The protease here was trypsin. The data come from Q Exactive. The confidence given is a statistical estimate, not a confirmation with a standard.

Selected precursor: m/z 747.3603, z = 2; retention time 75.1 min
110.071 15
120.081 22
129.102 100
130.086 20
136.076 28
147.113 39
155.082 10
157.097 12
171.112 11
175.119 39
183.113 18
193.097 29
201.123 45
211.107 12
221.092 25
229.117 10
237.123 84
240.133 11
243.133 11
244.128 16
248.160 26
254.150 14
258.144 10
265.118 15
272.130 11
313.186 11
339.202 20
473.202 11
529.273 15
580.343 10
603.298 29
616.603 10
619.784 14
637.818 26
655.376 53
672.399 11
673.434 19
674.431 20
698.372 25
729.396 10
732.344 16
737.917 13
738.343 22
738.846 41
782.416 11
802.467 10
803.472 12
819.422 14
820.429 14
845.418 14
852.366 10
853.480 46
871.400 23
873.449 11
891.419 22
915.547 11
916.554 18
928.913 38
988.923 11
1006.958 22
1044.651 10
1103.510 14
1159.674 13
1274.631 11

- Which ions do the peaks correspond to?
  120.081 imm. F, 175.119 y1, 603.298 y4, 732.344 y5, 738.846 p-NH3++, 845.418 y6, 891.419 b7, 1103.510 y8

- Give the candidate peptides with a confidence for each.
  FSREELEWQNR (99%)

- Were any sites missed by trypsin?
  Number missed: 1, directly after R3.

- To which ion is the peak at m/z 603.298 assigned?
  Ion: y4. m/z: 603.298. Corresponds to the last 4 residues (WQNR), charge 1+.